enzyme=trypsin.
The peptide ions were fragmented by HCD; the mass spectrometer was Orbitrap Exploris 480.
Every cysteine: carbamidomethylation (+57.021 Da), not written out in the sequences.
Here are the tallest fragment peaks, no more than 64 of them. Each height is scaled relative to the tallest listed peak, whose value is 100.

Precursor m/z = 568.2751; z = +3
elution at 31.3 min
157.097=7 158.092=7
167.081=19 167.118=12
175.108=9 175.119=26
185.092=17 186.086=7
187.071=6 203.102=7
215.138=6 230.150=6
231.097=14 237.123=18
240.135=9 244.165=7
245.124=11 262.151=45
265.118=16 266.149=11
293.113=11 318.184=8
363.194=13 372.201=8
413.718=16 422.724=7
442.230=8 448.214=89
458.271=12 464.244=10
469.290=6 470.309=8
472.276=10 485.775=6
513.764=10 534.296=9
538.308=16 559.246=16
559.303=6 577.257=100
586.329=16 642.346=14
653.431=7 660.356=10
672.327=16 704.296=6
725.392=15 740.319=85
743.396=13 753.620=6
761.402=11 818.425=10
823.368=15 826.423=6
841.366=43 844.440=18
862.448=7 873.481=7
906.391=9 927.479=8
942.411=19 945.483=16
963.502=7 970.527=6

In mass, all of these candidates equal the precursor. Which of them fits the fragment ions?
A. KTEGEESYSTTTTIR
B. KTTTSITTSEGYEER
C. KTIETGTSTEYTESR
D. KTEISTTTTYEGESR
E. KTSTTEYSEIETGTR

(D)
Match counts for b and y ions: 2 for A, 2 for B, 5 for C, 14 for D and 2 for E.

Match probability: 99%
Ions assigned:
158.09  y1-NH3+
175.11  int(TT-CO)
175.12  y1+
185.09  int(TT-H2O)
187.07  int(EG)
203.10  int(TT)
230.15  b2+
231.10  int(TE)
237.12  int(TY-CO)
245.12  y2-NH3+
262.15  y2+
265.12  int(TY)
293.11  int(YE)
372.20  b7-H2O++
422.72  b8-H2O++
448.21  y4+
472.28  b4+
559.25  y5-H2O+
559.30  b5+
577.26  y5+
642.35  b6-H2O+
660.36  b6+
740.32  y6+
743.40  b7-H2O+
761.40  b7+
841.37  y7+
844.44  b8-H2O+
862.45  b8+
942.41  y8+
945.48  b9-H2O+
963.50  b9+